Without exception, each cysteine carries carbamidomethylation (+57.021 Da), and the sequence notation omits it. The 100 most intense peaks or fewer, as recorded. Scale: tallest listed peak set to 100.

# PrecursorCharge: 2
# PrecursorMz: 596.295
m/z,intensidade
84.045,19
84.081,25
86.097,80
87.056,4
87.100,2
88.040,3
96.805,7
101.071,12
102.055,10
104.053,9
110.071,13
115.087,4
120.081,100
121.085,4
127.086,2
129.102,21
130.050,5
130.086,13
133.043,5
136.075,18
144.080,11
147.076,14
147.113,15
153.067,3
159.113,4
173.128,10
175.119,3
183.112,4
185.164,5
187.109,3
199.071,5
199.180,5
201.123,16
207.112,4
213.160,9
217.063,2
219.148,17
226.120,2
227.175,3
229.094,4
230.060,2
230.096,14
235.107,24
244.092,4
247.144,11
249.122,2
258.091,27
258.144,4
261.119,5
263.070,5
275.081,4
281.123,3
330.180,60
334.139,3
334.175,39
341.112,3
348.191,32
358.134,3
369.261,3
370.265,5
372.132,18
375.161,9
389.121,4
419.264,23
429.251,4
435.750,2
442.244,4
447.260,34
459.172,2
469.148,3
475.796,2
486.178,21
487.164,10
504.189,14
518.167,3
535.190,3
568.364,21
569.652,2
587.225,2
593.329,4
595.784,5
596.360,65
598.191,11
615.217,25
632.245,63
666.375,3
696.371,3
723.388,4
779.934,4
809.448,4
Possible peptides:
* ISFVIPCNNQ	very high, 99%
Mods: only the fixed ones
Formula: C52H82N14O16S
Bond coverage: 8 of 9
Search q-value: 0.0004
Measured neutral mass: 1190.575 Da
Residues the ladder does not order: I1-S2
Fragment assignments: 84.045: Imm-Q-NH3, 86.097: Imm-L/I, 87.056: Imm-N, 87.100: Imm-L/I 13C, 101.071: Imm-Q, 120.081: Imm-F, 121.085: Imm-F 13C, 130.050: y1-NH3, 133.043: Imm-C(cam), 147.076: y1, 173.128: a2, 183.112: b2-H2O, 185.164: int VI-CO, 201.123: b2, 207.112: int SF-CO, 213.160: int VI, 219.148: int FV-CO, 229.094: int NN, 230.096: int PC-CO, 235.107: int SF, 244.092: y2-NH3, 247.144: int FV, 258.091: int PC, 261.119: y2, 275.081: int CN, 330.180: b3-H2O, 334.175: int SFV, 348.191: b3, 358.134: y3-NH3, 372.132: int PCN, 375.161: y3, 389.121: int CNN, 419.264: a4, 429.251: b4-H2O, 447.260: b4, 486.178: int PCNN, 518.167: y4-NH3, 535.190: y4, 615.217: y5-NH3, 632.245: y5

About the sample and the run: Species of origin: Homo sapiens. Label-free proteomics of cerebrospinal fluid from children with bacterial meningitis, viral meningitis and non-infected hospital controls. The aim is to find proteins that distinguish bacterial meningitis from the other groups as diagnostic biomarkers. Sample details: material: cerebrospinal fluid. The enzyme used for digestion was trypsin. Acquisition was done on Q Exactive. These are deconvoluted peaks, so an ion of higher charge, the precursor included, can appear at its 1+ m/z.